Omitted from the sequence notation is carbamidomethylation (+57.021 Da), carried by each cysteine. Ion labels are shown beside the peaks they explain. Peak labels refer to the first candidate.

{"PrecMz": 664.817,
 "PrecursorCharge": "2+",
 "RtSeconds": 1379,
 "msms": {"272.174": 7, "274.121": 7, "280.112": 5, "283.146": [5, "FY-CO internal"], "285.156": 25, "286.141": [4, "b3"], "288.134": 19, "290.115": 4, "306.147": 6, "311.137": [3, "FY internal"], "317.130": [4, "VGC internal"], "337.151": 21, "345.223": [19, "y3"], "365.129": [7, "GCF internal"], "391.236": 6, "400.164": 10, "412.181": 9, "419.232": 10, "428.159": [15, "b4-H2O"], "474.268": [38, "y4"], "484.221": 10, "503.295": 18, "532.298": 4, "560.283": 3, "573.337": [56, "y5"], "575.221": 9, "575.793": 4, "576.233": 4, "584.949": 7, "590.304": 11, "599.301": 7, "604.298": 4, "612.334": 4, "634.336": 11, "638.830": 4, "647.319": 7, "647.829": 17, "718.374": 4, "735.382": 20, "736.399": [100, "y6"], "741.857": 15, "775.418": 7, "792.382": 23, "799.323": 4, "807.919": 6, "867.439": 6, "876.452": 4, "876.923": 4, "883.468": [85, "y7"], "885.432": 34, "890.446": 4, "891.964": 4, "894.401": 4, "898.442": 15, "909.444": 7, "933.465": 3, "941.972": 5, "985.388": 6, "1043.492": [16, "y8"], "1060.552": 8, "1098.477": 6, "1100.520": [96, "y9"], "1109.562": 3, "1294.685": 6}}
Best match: EVGCFYVEVAR
Chance of being right: 99%
PTMs: only the fixed ones
Formula: C59H89N15O18S
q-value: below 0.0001
Source protein: Biosynthetic arginine decarboxylase (speA, A0A7Y4IF32)

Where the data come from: Sample origin: Myxococcus xanthus. Recorded for this sample: material: cells; treatment: biotin 100 µM and cephalexin 35 µg/ml; time: 4 h; medium: 1% CTT liquid medium; extract: streptavidin enrichment of biotinylated proteins, on-bead tryptic digest. The peptides come from proteins digested with trypsin. Run on Orbitrap Exploris 480, fragmented with HCD.